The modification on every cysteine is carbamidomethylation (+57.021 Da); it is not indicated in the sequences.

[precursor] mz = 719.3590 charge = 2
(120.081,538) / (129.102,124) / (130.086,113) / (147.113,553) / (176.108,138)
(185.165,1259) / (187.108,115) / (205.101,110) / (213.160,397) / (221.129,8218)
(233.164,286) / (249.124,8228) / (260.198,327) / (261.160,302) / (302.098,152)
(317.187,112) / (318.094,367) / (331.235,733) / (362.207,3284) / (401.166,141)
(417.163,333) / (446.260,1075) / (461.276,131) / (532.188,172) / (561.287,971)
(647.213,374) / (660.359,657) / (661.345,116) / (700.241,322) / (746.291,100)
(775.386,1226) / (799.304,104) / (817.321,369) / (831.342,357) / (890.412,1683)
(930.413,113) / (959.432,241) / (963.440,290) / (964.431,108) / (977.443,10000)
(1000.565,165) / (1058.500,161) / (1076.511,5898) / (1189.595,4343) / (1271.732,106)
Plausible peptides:
1. TFLVSDDVDDALK (confident, 99%)
Modified residues: none
Calculated monoisotopic mass: 1436.7035 Da
Error: -0.0 ppm
Share of listed intensity explained: 94%
Bonds covered: 11 of 12
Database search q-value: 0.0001
Protein: Gamma-tubulin complex component (LOC113508431, A0A7E5X267)
Order not fixed by the main ion series: T1-F2
Fragment assignments: 977.443 [y9] | 249.124 [b2] | 221.129 [a2] | 1076.511 [y10] | 1189.595 [y11] | 362.207 [b3] | 890.412 [y8] | 185.165 [int(LV-CO)] | 775.386 [y7] | 446.260 [y4] | 561.287 [y5] | 331.235 [y3] | 660.359 [y6] | 147.113 [y1] | 120.081 [Imm-F] | 213.160 [int(LV)] | 318.094 [int(SDD)] | 417.163 [int(VSDD)] | 260.198 [y2] | 261.160 [int(FL)] | 233.164 [int(FL-CO)] | 959.432 [y9-H2O] | 1058.500 [y10-H2O] | 302.098 [int(DDA)] | 401.166 [int(VDDA)] | 461.276 [b4] | 129.102 [y1-H2O] | 187.108 [int(VS)] | 130.086 [y1-NH3]

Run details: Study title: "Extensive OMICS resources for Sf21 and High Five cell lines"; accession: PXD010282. Species in the dataset: Spodoptera frugiperda and Trichoplusia ni. Sample details: strain: High Five; material: cells; extract: tryptic peptides, high pH reversed-phase prefractionated; method: MaxQuant Andromeda peak list, HCD FTMS. Digested with trypsin. Fragments with a clear isotope pattern were recalculated as singly charged ions.